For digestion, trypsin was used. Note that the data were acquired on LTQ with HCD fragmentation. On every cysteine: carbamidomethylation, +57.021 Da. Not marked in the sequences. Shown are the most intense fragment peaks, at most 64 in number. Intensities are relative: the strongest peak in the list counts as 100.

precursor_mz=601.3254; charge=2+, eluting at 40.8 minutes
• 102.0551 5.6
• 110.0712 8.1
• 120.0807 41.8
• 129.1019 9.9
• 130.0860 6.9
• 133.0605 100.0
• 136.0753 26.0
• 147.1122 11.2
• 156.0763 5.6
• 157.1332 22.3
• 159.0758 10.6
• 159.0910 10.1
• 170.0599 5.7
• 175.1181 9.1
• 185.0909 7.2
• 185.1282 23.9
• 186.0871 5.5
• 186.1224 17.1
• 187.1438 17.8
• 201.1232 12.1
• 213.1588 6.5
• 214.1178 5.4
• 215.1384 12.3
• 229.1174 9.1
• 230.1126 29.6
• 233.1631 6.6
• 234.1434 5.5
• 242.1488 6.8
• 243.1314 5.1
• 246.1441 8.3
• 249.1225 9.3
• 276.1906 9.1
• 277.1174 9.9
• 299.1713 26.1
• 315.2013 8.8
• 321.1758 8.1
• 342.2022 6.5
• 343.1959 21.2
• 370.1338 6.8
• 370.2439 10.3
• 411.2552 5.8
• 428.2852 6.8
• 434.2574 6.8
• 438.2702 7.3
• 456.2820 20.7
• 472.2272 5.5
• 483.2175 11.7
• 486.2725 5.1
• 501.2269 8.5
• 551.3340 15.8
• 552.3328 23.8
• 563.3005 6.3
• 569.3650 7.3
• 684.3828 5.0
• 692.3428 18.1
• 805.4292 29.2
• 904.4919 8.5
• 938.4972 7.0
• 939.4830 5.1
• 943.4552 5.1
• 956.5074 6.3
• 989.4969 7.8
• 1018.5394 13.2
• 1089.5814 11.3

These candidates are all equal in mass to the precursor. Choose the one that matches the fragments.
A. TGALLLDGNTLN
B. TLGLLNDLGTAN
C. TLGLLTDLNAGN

A fits best. Matched ions (b and y): 9 for A, 2 for B and 2 for C.

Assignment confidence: 99%
Labelled peaks:
y1: 133.0605
b2: 159.0758
y2-NH3: 229.1174
b3: 230.1126
internal GAL: 242.1488
y2: 246.1441
a4: 315.2013
internal LLD: 342.2022
b4: 343.1959
a5: 428.2852
b5-H2O: 438.2702
b5: 456.2820
y5-NH3: 501.2269
b6: 569.3650
b7: 684.3828
b10-H2O: 938.4972
b10-NH3: 939.4830
b10: 956.5074